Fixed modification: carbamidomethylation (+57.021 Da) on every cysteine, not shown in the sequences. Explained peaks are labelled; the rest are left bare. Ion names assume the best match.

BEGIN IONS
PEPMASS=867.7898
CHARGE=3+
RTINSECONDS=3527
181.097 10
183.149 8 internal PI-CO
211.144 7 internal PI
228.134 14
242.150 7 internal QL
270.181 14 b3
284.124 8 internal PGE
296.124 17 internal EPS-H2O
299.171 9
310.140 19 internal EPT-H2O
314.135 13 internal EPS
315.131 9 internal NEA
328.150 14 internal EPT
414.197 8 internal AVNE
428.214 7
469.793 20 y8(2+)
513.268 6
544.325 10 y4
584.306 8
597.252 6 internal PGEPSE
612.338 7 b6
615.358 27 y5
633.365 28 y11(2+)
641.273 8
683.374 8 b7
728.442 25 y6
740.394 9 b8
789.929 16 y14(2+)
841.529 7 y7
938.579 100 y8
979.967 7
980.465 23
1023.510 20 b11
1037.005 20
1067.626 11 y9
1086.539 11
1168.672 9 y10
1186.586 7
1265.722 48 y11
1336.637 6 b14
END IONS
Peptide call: VVAVNEAGPGEPSEPTEPIIAQLQR, secure, 99%
Modifications: none; Precursor error: +1.1 ppm; Bond coverage: 13 of 24; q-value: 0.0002; Organism: Psylliodes chrysocephalus; Neutral mass: 2600.348 Da

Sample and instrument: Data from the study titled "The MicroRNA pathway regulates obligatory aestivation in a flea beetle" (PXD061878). Organism: Psylliodes chrysocephalus. The sample: material: whole body, adult females (pool of 4). Proteins were cut into peptides with trypsin. How were the spectra acquired? On Q Exactive, using HCD.